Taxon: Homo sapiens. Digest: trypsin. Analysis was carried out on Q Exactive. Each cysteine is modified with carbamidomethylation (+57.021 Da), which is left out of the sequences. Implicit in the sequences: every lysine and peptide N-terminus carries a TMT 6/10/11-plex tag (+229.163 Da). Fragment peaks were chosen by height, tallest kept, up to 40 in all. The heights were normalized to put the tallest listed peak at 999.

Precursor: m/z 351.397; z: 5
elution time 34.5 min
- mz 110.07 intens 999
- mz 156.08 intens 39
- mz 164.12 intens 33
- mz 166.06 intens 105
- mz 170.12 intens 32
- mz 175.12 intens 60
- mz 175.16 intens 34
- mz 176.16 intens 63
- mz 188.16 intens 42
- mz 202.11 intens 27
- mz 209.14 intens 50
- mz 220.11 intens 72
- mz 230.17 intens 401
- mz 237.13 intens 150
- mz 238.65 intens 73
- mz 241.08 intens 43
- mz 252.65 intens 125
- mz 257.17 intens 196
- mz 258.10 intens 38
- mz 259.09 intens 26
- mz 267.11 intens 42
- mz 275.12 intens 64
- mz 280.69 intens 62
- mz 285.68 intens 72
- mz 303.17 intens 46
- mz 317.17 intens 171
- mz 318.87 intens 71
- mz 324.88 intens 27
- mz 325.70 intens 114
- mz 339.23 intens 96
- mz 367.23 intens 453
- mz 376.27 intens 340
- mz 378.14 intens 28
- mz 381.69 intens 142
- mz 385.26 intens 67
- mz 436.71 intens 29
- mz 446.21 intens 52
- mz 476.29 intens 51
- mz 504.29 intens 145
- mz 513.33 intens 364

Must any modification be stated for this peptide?
Modifications to report: none.

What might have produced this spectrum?
HHEEEIVHHK, 0.99

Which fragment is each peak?
376.27 = y1, 513.33 = y2, 257.17 = y2++, 325.70 = y3++, 367.23 = b1, 504.29 = b2, 252.65 = b2++, 317.17 = b3++, 381.69 = b4++, 446.21 = b5++, 339.23 = a1, 476.29 = a2, 209.14 = int VH-CO, 237.13 = int VH, 241.08 = int EE-H2O, 259.09 = int EE, 267.11 = int HE, 275.12 = int HH, 110.07 = Imm-H, 230.17 = intact tag

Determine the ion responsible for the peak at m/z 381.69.
The signal at m/z 381.69 corresponds to b4++, namely the first 4 residues (HHEE), charge 2+.

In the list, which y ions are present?
y1, y2 and y3.

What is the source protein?
ATPase inhibitor, mitochondrial (ATP5IF1, Q9UII2), residues 73 to 82.